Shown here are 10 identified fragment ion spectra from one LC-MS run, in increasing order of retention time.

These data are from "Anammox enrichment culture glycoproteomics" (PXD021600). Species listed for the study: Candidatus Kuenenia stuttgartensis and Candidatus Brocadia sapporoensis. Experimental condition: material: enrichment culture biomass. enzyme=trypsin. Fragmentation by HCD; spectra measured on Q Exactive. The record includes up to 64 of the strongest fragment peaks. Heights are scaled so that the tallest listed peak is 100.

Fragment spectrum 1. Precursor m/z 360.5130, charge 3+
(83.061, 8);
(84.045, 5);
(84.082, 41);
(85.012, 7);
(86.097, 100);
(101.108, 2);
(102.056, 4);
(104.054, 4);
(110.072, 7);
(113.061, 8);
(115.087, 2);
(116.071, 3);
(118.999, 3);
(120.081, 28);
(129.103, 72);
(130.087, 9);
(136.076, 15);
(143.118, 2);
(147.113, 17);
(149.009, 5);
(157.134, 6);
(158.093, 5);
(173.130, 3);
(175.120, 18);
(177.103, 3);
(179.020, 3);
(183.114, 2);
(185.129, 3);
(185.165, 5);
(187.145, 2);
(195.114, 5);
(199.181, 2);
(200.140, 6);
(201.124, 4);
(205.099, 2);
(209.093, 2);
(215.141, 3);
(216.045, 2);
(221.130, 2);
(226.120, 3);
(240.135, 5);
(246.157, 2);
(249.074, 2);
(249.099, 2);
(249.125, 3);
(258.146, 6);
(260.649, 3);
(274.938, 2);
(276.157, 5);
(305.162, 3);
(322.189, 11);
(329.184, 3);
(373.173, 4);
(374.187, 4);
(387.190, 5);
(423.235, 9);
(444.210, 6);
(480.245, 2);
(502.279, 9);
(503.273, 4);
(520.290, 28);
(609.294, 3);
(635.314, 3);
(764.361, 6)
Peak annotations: y1+ +K = 147.113; y2+ +E = 276.157; y5+ +GFE = 609.294; b3+ +NKM = 374.187; y1-H2O+ = 129.103; y1-NH3+ = 130.087; y2-H2O+ = 258.146; y3-H2O+ = 387.190; b2-NH3+ = 226.120; immonium E-H2O = 84.045; immonium K-NH3 = 84.082; immonium K = 101.108; immonium E = 102.056; immonium M = 104.054; immonium F = 120.081
Hits: {"NKMPGFEEK": "probable, 90%"}
Mods: none; Calculated monoisotopic mass: 1078.5117 Da; Matched intensity: 37%; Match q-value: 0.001; Neutral mass: 1078.517 Da; Residues the ladder does not order: N1-M3, G5-E7
Probably co-isolated: LAKEDPTFR/3 at m/z 359.53, with y1+ = 175.120; b2+ = 185.129; y2+ = 322.189; y3+ = 423.235; y4+ = 520.290; y5+ = 635.314; y6+ = 764.361

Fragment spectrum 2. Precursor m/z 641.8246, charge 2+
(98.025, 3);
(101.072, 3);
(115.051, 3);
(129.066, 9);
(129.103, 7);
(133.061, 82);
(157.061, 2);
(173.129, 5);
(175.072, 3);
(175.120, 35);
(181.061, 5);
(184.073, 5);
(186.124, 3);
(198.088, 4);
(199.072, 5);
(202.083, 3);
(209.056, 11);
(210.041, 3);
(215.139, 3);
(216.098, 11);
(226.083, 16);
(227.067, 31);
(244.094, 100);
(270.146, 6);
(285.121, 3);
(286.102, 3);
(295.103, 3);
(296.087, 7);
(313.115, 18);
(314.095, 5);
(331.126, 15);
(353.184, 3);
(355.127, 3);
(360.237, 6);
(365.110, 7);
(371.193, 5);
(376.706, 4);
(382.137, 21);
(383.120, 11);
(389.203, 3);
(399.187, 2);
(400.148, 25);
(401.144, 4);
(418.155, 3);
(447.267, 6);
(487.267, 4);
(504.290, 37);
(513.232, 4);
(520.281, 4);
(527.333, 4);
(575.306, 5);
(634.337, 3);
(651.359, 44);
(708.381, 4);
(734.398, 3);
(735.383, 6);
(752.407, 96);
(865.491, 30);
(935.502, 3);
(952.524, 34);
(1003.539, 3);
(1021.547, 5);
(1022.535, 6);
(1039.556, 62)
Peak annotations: y1+ +R = 175.120; y3+ +GK = 360.237; y4+ +S = 447.267; y5+ +G = 504.290; y6+ +F = 651.359; y7+ +T = 752.407; y7++ = 376.706; y8+ +I = 865.491; y9+ +S = 952.524; y10+ +S = 1039.556; y10++ = 520.281; b2+ +DQ = 244.094; b3+ +S = 331.126; b4+ +S = 418.155; y5-NH3+ = 487.267; y6-NH3+ = 634.337; y7-H2O+ = 734.398; y7-NH3+ = 735.383; y9-NH3+ = 935.502; y10-H2O+ = 1021.547; y10-NH3+ = 1022.535; y11-H2O++ = 575.306; b2-H2O+ = 226.083; b2-NH3+ = 227.067; b3-H2O+ = 313.115; b4-H2O+ = 400.148; b5-H2O+ = 513.232; a2+ = 216.098; internal SS-H2O = 157.061; internal SS = 175.072; internal GSG-H2O = 184.073; internal GK = 186.124; internal GSG = 202.083; internal IT = 215.139; internal SSIT = 389.203; immonium Q = 101.072
Hits: {"DQSSITFGSGKR": "confident, 99%"}
Mods: none; Calculated monoisotopic mass: 1281.6313 Da; Matched intensity: 73%; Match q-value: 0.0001; From protein: YfdX protein (kuste3993, Q1Q417); Neutral mass: 1281.635 Da; Residues the ladder does not order: D1-Q2, G10-K11

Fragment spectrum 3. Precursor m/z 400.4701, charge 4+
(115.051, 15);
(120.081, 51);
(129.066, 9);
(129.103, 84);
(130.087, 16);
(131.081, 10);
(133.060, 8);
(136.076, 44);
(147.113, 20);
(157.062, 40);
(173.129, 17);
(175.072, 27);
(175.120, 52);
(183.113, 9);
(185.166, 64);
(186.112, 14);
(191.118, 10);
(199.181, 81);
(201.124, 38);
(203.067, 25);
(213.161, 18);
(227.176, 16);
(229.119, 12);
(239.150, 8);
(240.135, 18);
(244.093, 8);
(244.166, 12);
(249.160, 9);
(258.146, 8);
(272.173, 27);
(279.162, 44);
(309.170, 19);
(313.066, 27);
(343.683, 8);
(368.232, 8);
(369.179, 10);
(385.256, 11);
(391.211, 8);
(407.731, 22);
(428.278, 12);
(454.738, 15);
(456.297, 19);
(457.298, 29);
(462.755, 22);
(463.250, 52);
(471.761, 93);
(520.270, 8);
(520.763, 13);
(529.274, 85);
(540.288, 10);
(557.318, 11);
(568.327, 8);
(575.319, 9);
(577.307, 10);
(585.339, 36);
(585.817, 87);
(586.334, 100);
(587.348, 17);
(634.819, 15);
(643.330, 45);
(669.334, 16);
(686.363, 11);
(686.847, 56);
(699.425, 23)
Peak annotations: y1+ +R = 175.120; y2+ +P = 272.173; y3+ +R = 428.278; y4+ +E = 557.318; y4++ = 279.162; y5+ +E = 686.363; y5++ = 343.683; y6++ +K = 407.731; y7++ +Q = 471.761; y8++ +D = 529.274; y9++ +L = 585.817; y10++ +D = 643.330; y11++ +S = 686.847; b2+ +LL = 227.176; y4-NH3+ = 540.288; y5-NH3+ = 669.334; y7-H2O++ = 462.755; y7-NH3++ = 463.250; y8-H2O++ = 520.270; y8-NH3++ = 520.763; y9-NH3++ = 577.307; y10-NH3++ = 634.819; a2+ = 199.181; internal LS-CO = 173.129; internal SD-CO = 175.072; internal LS-H2O = 183.113; internal LS = 201.124; internal SD = 203.067; internal DL = 229.119; internal KE-H2O = 240.135; internal DQ = 244.093; internal KE = 258.146
Hits: {"LLSDLDQKEERPR": "confident, 99%"}
Mods: none; Calculated monoisotopic mass: 1597.8424 Da; Matched intensity: 55%; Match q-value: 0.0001; From protein: Transcription termination/antitermination protein NusG (nusG, Q1Q133); Neutral mass: 1597.851 Da; Residues the ladder does not order: none

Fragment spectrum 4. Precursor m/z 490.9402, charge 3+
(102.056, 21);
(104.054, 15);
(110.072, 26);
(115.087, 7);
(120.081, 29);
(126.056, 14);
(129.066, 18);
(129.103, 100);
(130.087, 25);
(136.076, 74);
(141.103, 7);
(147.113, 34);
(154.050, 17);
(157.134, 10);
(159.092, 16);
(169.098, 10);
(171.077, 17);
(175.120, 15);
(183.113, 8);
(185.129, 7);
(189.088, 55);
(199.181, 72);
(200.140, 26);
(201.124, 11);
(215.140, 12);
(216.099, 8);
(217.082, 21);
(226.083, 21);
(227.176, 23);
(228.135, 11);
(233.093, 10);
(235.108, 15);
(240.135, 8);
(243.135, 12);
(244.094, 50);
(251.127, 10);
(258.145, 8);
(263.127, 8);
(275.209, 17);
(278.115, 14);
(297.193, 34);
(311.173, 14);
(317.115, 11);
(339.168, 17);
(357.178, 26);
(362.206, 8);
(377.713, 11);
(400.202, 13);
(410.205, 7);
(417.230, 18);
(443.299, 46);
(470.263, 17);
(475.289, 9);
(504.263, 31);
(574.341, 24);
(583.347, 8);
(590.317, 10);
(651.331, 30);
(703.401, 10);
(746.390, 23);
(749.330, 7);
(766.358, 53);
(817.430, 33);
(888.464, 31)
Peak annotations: y1+ +K = 147.113; y2+ +K = 275.209; y4+ +PA = 443.299; y5+ +M = 574.341; y7+ +GD = 746.390; y8+ +A = 817.430; y9+ +A = 888.464; b2+ +II = 227.176; b4+ +EN = 470.263; b5+ +I = 583.347; y1-H2O+ = 129.103; y1-NH3+ = 130.087; a2+ = 199.181; internal AGD = 244.094; internal PAK = 297.193; internal IEN-H2O = 339.168; internal IEN = 357.178; immonium E = 102.056; immonium M = 104.054
Hits: {"IIENIAAGDMPAKK": "confident, 99%"}
Mods: none; Calculated monoisotopic mass: 1469.7912 Da; Matched intensity: 45%; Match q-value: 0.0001; From protein: Molybdopterin molybdenumtransferase (moeA, Q1PZY9); Neutral mass: 1469.799 Da; Residues the ladder does not order: E3-N4, G8-D9, P11-A12

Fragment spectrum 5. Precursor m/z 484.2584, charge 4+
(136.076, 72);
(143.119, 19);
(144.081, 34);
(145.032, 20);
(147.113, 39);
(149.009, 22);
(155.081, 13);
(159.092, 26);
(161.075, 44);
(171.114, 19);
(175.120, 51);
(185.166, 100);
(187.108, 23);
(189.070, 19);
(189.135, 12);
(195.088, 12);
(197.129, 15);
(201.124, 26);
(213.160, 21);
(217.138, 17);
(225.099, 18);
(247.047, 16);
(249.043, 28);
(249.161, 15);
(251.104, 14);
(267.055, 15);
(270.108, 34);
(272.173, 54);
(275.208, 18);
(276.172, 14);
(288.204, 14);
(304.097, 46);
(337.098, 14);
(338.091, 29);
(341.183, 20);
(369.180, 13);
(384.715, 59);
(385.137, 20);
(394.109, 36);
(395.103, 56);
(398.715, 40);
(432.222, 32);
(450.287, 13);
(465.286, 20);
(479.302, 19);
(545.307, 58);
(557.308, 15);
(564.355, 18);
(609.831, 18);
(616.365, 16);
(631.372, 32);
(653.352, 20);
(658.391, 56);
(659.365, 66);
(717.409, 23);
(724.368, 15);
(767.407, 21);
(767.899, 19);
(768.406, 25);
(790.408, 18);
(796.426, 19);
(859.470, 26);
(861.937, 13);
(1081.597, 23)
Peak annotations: y1+ +K = 147.113; y2+ +K = 275.208; y4+ +GF = 479.302; y5+ +H = 616.365; y6+ +T = 717.409; y10+ = 1081.597; y11++ +H = 609.831; y12++ +S = 653.352; y14++ +DL = 767.407; b2+ +VL = 213.160; a2+ = 185.166
Hits: {"VLGMDLSHGGHLTHGFKK": "confident, 99%"}
Mods: none; Calculated monoisotopic mass: 1932.9992 Da; Matched intensity: 18%; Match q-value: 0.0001; From protein: Serine hydroxymethyltransferase (glyA, A0A2C9CE24); Neutral mass: 1933.004 Da; Residues the ladder does not order: V1-L2, G3-M4, D5-L6, G9-L12, G15-F16

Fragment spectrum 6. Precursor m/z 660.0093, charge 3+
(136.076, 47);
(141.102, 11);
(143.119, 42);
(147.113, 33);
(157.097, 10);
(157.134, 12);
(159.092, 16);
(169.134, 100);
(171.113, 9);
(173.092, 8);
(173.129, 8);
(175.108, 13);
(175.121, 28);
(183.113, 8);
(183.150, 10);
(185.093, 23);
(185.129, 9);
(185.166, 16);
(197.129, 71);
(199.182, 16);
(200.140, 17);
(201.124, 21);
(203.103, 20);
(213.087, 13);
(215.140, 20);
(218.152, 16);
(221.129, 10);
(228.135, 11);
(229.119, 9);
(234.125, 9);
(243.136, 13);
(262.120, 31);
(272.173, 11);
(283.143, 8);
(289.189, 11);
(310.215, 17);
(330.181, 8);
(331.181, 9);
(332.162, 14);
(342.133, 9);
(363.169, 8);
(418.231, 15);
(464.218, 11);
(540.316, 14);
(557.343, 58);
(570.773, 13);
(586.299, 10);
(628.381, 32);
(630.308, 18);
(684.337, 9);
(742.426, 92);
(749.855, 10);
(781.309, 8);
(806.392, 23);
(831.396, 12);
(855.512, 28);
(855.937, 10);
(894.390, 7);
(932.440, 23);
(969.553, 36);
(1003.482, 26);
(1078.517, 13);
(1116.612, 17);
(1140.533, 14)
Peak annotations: y1+ +K = 147.113; y2+ +A = 218.152; y3+ +A = 289.189; y4+ +E = 418.231; y6+ +PD = 630.308; y8+ +SN = 831.396; y9+ +T = 932.440; y10+ +A = 1003.482; y11+ +H = 1140.533; y11++ = 570.773; y14++ +GGI = 684.337; y15++ +M = 749.855; y16++ +I = 806.392; y17++ +V = 855.937; b2+ +GI = 171.113; y2-H2O+ = 200.140; y2-NH3+ = 201.124; a2+ = 143.119; internal GGI = 228.135; internal IPV = 310.215; internal PDE = 342.133
Hits: {"GIPVIMGGIHATSNPDEAAK": "confident, 99%"}
Mods: none; Calculated monoisotopic mass: 1976.9990 Da; Matched intensity: 28%; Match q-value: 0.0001; Neutral mass: 1977.006 Da; Residues the ladder does not order: G1-I2, G7-I9, S13-N14, P15-D16

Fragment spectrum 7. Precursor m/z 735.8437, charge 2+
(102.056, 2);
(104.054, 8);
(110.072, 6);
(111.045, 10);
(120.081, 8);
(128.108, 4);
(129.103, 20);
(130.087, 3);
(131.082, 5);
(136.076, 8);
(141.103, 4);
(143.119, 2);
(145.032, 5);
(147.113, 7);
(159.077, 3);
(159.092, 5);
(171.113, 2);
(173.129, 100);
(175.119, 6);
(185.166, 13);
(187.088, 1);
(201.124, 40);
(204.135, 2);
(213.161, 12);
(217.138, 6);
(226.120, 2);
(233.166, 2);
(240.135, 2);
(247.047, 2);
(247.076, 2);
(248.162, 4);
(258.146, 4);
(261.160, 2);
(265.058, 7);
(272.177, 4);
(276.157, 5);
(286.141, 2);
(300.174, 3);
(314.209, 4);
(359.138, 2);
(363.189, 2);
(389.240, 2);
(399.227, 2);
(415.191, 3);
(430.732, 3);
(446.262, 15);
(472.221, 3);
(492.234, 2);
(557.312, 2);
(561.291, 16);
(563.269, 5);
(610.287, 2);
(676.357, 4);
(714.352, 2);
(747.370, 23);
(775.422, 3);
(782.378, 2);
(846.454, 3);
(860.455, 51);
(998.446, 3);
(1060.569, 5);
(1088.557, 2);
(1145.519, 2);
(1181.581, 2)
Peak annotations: y1+ +K = 147.113; y2+ +T = 248.162; y3+ +D = 363.189; y4+ +E = 492.234; y5+ +A = 563.269; y6+ +I = 676.357; y7+ +V = 775.422; y8+ +A = 846.454; y11+ +DGY = 1181.581; b2+ +SA = 159.077; y1-H2O+ = 129.103; y1-NH3+ = 130.087; a2+ = 131.082; immonium E = 102.056; immonium M = 104.054; immonium Y = 136.076
Hits: {"SAMDGYAVIAEDTK": "probable, 90%"}
Mods: none; Calculated monoisotopic mass: 1469.6708 Da; Matched intensity: 16%; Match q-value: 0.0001; From protein: Molybdopterin molybdenumtransferase (moeA, Q1PZY9); Neutral mass: 1469.673 Da; Residues the ladder does not order: S1-A2, D4-Y6

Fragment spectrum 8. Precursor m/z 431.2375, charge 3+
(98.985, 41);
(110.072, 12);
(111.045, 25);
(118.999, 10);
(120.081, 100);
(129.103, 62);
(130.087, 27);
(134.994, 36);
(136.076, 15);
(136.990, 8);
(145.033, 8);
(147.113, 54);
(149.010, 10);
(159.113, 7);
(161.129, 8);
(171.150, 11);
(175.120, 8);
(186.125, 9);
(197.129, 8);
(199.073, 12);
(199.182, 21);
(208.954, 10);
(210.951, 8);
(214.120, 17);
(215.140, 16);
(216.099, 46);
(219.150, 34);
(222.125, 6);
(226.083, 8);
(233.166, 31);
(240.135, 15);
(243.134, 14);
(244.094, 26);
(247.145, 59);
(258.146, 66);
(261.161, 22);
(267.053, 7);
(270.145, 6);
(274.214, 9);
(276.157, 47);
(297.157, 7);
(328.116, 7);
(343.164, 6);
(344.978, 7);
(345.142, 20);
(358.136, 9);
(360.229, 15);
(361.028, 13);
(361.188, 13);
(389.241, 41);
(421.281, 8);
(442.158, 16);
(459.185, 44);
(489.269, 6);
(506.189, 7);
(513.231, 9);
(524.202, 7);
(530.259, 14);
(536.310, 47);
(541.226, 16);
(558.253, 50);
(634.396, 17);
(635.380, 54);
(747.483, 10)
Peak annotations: y1+ +K = 147.113; y2+ +E = 276.157; y3+ +L = 389.241; y4+ +F = 536.310; y5+ +V = 635.380; b2+ +TN = 216.099; b3+ +E = 345.142; b4+ +N = 459.185; b5+ +V = 558.253; y1-H2O+ = 129.103; y1-NH3+ = 130.087; y2-H2O+ = 258.146; b2-NH3+ = 199.073; b3-NH3+ = 328.116; b4-NH3+ = 442.158; b5-NH3+ = 541.226; a5+ = 530.259; internal NV-CO = 186.125; internal NV = 214.120; internal LE-CO = 215.140; internal VF-CO = 219.150; internal NE-H2O = 226.083; internal FL-CO = 233.166; internal LE = 243.134; internal NE = 244.094; internal VF = 247.145; internal FL = 261.161; internal ENV = 343.164; internal NEN = 358.136; internal VFL = 360.229; internal VFLE = 489.269; immonium F = 120.081
Hits: {"TNENVVVFLEK": "confident, 99%"}
Mods: none; Calculated monoisotopic mass: 1290.6820 Da; Matched intensity: 72%; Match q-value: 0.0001; Neutral mass: 1290.691 Da; Residues the ladder does not order: T1-N2

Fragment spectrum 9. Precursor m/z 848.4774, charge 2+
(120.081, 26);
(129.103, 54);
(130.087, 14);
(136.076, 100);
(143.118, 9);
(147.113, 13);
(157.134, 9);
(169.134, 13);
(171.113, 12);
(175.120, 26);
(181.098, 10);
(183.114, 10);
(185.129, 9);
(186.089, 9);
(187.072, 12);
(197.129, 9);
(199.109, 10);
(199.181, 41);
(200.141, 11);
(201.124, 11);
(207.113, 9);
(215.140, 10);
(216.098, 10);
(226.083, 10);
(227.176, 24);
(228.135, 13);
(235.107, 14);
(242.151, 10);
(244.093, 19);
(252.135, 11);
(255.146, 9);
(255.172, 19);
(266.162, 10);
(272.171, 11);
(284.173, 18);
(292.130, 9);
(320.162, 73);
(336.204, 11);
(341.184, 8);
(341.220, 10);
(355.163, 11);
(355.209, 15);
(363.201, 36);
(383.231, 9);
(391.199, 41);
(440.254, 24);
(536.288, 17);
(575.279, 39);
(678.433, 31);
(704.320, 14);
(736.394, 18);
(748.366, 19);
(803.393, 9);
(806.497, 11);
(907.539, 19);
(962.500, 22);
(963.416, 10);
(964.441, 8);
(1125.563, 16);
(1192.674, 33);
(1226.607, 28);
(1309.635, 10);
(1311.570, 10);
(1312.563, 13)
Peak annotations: y1+ +K = 147.113; y2+ +H = 284.173; y3+ +A = 355.209; y6+ +PLL = 678.433; y8+ +GA = 806.497; y9+ +T = 907.539; y12+ +GDI = 1192.674; b3+ +GVY = 320.162; b4+ +A = 391.199; y1-NH3+ = 130.087; y2-H2O+ = 266.162; a2+ = 129.103; a4+ = 363.201; internal AIG = 242.151; immonium Y = 136.076
Hits: {"GVYAIGDITGAPLLAHK": "confident, 99%"}
Mods: none; Calculated monoisotopic mass: 1694.9356 Da; Matched intensity: 40%; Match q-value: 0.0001; From protein: Dihydrolipoyl dehydrogenase (pdhD, A0A2C9CK68); Neutral mass: 1694.940 Da; Residues the ladder does not order: G1-Y3, G6-I8, G10-A11, P12-L14

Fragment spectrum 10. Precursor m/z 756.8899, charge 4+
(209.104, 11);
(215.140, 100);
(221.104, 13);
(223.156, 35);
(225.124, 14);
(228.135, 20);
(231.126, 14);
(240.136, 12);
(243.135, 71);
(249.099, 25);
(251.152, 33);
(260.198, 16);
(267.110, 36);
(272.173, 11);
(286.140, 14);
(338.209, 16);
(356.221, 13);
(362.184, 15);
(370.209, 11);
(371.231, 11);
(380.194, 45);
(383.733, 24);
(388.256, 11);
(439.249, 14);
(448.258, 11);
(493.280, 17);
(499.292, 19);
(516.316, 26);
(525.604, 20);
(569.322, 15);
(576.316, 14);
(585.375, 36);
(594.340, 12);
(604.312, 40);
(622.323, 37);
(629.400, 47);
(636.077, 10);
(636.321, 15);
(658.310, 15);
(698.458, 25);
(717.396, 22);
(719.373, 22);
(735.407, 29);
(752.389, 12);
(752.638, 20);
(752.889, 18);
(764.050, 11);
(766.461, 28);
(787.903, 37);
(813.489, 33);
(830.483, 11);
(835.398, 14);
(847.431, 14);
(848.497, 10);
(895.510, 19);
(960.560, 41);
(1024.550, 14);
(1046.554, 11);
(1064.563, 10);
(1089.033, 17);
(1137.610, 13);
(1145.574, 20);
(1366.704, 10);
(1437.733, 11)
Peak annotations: y2+ +IK = 260.198; y3+ +Q = 388.256; y4+ +Q = 516.316; y5+ +L = 629.400; y6+ +H = 766.461; y6++ = 383.733; y7+ +E = 895.510; y7++ = 448.258; y8+ +E = 1024.550; y9++ +L = 569.322; y11+ +ND = 1366.704; y12+ +A = 1437.733; y12++ = 719.373; y13++ +H = 787.903; y13+++ = 525.604; y18++ = 1089.033; y19++ +L = 1145.574; y19+++ = 764.050; y21+++ +HI = 847.431; b2+ +EL = 243.135; b3+ +L = 356.221; b5+ +EH = 622.323; b6+ +I = 735.407; b7+ +L = 848.497; b9+ +TD = 1064.563; y3-NH3+ = 371.231; y4-NH3+ = 499.292; y7-H2O++ = 439.249; b2-H2O+ = 225.124; b3-H2O+ = 338.209; b5-H2O+ = 604.312; b6-H2O+ = 717.396; b7-H2O+ = 830.483; b9-H2O+ = 1046.554; a2+ = 215.140; parent-H2O++++ = 752.389; parent-NH3++++ = 752.638; internal HA = 209.104; internal HI-CO = 223.156; internal EH-H2O = 249.099; internal HI = 251.152; internal EH = 267.110; internal LEH-H2O = 362.184; internal LQQ = 370.209; internal LEH = 380.194; internal LLEH = 493.280; parent-NH3++++ 13C = 752.889
Hits: {"ELLEHILTDEEKHANDLEEHLQQIK": "confident, 99%"}
Mods: none; Calculated monoisotopic mass: 3023.5200 Da; Matched intensity: 77%; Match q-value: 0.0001; From protein: Bacterioferritin (bfr, Q1Q5F8); Neutral mass: 3023.530 Da; Residues the ladder does not order: E1-L2, T8-D9, E10-K12, N15-D16, I24-K25